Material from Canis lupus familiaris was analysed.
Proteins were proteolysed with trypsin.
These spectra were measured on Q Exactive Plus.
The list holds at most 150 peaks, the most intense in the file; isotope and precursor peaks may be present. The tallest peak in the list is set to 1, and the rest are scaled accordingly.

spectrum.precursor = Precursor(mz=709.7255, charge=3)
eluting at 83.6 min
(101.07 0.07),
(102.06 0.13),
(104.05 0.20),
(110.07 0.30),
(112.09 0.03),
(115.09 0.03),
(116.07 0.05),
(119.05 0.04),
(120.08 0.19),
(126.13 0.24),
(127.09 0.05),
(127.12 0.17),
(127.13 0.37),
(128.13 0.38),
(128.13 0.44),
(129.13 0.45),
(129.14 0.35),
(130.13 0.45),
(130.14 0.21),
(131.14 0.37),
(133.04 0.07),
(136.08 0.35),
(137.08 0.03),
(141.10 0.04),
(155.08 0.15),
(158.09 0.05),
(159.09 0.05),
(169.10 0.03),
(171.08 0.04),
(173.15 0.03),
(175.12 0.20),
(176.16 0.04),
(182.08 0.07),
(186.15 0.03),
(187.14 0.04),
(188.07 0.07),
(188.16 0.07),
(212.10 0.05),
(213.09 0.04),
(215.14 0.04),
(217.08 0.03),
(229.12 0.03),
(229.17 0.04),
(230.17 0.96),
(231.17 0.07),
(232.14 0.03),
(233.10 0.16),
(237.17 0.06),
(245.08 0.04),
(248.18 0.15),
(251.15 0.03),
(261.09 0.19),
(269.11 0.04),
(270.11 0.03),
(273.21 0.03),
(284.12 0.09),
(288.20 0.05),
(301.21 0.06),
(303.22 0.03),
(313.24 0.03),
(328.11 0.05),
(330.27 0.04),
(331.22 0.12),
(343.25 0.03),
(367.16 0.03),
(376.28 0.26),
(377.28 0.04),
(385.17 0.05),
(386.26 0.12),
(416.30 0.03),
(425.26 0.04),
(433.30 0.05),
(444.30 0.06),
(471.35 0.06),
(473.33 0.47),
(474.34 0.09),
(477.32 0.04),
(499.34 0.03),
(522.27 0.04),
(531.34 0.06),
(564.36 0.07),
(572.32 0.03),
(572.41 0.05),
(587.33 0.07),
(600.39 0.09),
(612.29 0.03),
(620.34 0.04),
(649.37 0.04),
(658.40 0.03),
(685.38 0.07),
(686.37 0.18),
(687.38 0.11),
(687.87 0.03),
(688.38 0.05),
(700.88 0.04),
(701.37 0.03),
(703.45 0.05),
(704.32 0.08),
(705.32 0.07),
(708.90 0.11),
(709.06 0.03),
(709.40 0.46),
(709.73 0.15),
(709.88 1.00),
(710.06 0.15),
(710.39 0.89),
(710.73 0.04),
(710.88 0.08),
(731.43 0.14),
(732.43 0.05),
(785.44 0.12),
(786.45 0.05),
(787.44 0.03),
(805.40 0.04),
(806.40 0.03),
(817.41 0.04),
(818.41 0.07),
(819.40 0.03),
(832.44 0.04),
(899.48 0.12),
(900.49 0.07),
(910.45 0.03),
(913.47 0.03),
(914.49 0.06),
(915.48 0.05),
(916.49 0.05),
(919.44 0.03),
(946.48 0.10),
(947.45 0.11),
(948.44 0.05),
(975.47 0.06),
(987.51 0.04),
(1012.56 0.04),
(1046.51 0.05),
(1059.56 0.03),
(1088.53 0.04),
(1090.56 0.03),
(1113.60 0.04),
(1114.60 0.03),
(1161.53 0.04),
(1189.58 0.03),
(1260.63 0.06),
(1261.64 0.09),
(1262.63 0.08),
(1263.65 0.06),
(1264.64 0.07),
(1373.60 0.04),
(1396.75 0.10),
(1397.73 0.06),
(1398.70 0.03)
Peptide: MELK[TMT6plex]PGETLNVNFHLR (99%)
Error: +1.8 ppm | Explained intensity: 46% | Bond coverage: 10 of 15 | Species: Canis lupus | Observed mass: 2126.155 Da | Order not shown by the fragments: M1-E2, L3-K4, P5-T8
Explained peaks:
  102.06 E immonium
  104.05 M immonium
  110.07 H immonium
  112.09 R-NH3 immonium
  120.08 F immonium
  126.13 reporter ion
  127.12 reporter ion
  127.13 reporter ion
  128.13 reporter ion
  128.13 reporter ion
  129.13 reporter ion
  129.14 reporter ion
  130.13 reporter ion
  130.14 reporter ion
  131.14 reporter ion
  158.09 y1-NH3
  175.12 y1
  230.17 intact tag
  231.17 intact tag M+1
  233.10 a2
  261.09 b2
  284.12 int(PGE)
  288.20 y2
  385.17 int(PGET)
  425.26 y3
  572.32 y4
  600.39 int(ELK[TMT6plex])
  686.37 y5
  709.73 parent^3
  710.06 parent^3 M+1
  731.43 b4
  732.43 b4 M+1
  785.44 y6
  786.45 y6 M+1
  899.48 y7
  900.49 y7 M+1
  1012.56 y8
  1396.75 y12